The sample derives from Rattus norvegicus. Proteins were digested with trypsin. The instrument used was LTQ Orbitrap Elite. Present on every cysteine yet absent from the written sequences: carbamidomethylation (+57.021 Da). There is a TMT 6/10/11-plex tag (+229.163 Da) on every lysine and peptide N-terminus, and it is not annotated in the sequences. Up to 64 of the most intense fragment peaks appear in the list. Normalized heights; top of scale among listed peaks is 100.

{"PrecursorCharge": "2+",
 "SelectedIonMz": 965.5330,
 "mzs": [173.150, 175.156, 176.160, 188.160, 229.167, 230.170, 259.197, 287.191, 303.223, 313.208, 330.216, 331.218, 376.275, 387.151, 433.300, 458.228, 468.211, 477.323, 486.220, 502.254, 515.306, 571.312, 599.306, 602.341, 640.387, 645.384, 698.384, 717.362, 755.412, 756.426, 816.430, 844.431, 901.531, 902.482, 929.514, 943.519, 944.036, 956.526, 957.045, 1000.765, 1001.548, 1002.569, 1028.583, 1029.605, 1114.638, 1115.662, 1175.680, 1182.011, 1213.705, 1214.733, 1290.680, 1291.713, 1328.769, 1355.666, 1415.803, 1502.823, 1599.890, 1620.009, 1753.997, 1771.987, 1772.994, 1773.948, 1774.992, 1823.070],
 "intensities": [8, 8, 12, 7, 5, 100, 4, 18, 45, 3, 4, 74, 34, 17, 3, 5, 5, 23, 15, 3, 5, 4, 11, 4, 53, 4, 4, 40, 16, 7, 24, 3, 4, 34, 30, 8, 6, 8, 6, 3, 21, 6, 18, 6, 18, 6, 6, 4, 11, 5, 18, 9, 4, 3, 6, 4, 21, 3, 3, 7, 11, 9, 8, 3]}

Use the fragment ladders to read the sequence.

Precursor m/z 965.5330, charge 2+, neutral mass 1929.051 Da.

Reading from the C-terminal end, the y series starts at water plus a proton (19.018):
y1 376.275: +357.257 = K(+229.16)
y2 477.323: +101.048 = T
y3 640.387: +163.064 = Y
y4 755.412: +115.025 = D
y5 902.482: +147.070 = F
y6 1001.548: +99.066 = V
y7 1114.638: +113.090 = L/I
y8 1213.705: +99.067 = V
Interval from the last y ion to the full peptide (MH+): 716.35 = a gap (residues unknown)

b ladder, read from the N-terminal end, beginning with a proton (1.007):
b1 331.218: +330.211 = T with the terminal +229.16
b3 515.306: +184.088 = a mass that would fit P + S
b5 717.362: +202.056 = a mass that would fit D + S
b6 816.430: +99.068 = V
b7 929.514: +113.084 = L/I
b8 1028.583: +99.069 = V
b10 1290.680: +262.097 = a mass that would fit D + F, or M + M
From the end of the b ladder to the whole peptide (MH+, less water): 621.37 = a gap (residues unknown)

These steps get as far as T{184.088}{202.056}VLVFDYTK, leaving the gaps open. L = Leu or Ile.

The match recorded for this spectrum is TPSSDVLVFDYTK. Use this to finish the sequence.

Gap 184.088 -> PS (184.085)
Gap 202.056 -> SD (202.059)
Total: 1929.050 Da calculated, 1929.051 Da from the precursor.

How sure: 0.99
Identified fragments:
* 230.170 = intact tag
* 303.223 = a1
* 331.218 = b1
* 376.275 = y1
* 387.151 = internal PSSD
* 477.323 = y2
* 486.220 = internal PSSDV
* 515.306 = b3
* 599.306 = internal PSSDVL
* 640.387 = y3
* 717.362 = b5
* 755.412 = y4
* 816.430 = b6
* 902.482 = y5
* 929.514 = b7
* 956.526 = precursor-H2O²⁺
* 1001.548 = y6
* 1028.583 = b8
* 1114.638 = y7
* 1213.705 = y8
* 1290.680 = b10